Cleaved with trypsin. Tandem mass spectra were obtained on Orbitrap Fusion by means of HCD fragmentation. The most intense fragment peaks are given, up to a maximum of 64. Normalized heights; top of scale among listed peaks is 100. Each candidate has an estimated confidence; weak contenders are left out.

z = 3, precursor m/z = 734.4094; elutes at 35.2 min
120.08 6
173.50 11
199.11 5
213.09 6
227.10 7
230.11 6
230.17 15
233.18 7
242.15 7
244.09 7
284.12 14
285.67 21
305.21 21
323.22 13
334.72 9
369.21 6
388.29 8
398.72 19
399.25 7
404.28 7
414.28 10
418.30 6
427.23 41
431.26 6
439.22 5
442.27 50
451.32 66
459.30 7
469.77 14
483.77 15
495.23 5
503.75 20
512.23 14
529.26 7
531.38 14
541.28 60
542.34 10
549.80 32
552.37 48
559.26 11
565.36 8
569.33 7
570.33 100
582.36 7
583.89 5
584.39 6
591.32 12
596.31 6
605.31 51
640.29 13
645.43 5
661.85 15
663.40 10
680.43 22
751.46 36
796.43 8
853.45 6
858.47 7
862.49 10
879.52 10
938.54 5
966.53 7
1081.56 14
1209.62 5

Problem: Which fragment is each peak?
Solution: b2 = 570.33, y1 = 451.32, b7^2 = 541.28, b8^2 = 605.31, b1 = 442.27, y2 = 552.37, b5^2 = 427.23, y4 = 751.46, y3 = 680.43, b2^2 = 285.67, tag ion = 305.21, b4^2 = 398.72, b9^2 = 661.85, b6^2 = 483.77, b7 = 1081.56, int(PEG) = 284.12, int(PEGLD) = 512.23, int(PEGLDQ) = 640.29, y5 = 879.52, y3-NH3 = 663.40, a1 = 414.28, a2 = 542.34, y5-NH3 = 862.49, b4 = 796.43, int(DQ) = 244.09, int(PE) = 227.10, int(QL) = 242.15, b6 = 966.53, b8-H2O^2 = 596.31, int(QT) = 230.11, y5-H2O^2 = 431.26, b5 = 853.45, b8 = 1209.62, int(PE-CO) = 199.11, a6 = 938.54

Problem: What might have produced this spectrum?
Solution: [TMTpro]-HQPEGLDQLQAQTK[TMTpro]
Confidence: secure, 99%

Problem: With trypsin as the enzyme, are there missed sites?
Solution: Zero missed sites.

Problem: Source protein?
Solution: Calsenilin (Kcnip3, Q9JM47), residues 74 to 87.